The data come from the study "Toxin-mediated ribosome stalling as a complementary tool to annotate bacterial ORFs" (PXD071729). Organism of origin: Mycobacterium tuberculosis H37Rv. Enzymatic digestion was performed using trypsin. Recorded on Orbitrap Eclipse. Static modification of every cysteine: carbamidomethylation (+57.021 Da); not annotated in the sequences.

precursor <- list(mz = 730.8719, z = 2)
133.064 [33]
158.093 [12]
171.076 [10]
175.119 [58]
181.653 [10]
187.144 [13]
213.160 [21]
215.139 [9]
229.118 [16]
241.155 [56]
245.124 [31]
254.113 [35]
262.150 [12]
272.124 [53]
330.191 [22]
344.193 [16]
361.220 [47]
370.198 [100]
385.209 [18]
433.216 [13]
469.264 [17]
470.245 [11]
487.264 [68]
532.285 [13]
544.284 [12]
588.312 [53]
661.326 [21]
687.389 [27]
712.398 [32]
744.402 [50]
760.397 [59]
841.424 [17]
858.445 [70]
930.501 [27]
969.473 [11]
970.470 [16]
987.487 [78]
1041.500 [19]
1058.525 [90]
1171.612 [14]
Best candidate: STTLAENGVTPSAGR [99%]
Formula: C59H101N19O24; Calculated monoisotopic mass: 1459.7267 Da; Mass error: +1.8 ppm; Share of listed intensity explained: 52%; Backbone bonds with an ion: 9 of 14; Source protein: Putative S-adenosyl-L-methionine-dependent methyltransferase Rv0146 (Rv0146, P9WFJ3); Residues: 141-155; Stretches of unproven order: S1-T3, P11-G14
Ion assignments:
133.064 [33] <?>
158.093 [12] <y1-NH3>
171.076 [10] <b2-H2O>
175.119 [58] <y1>
181.653 [10] <?>
187.144 [13] <int. TL-CO>
213.160 [21] <?>
215.139 [9] <int. TL>
229.118 [16] <?>
241.155 [56] <?>
245.124 [31] <?>
254.113 [35] <?>
262.150 [12] <?>
272.124 [53] <b3-H2O>
330.191 [22] <?>
344.193 [16] <y7(2+)>
361.220 [47] <?>
370.198 [100] <?>
385.209 [18] <b4-H2O>
433.216 [13] <?>
469.264 [17] <?>
470.245 [11] <?>
487.264 [68] <y5>
532.285 [13] <?>
544.284 [12] <?>
588.312 [53] <y6>
661.326 [21] <?>
687.389 [27] <?>
712.398 [32] <?>
744.402 [50] <y8>
760.397 [59] <?>
841.424 [17] <y9-NH3>
858.445 [70] <y9>
930.501 [27] <?>
969.473 [11] <y10-H2O>
970.470 [16] <y10-NH3>
987.487 [78] <y10>
1041.500 [19] <y11-NH3>
1058.525 [90] <y11>
1171.612 [14] <y12>
Looks chimeric with: EADDTAVVEVGGSGR (2+), giving 433.216 y5; 532.285 y6; 661.326 y7; 760.397 y8; 930.501 y10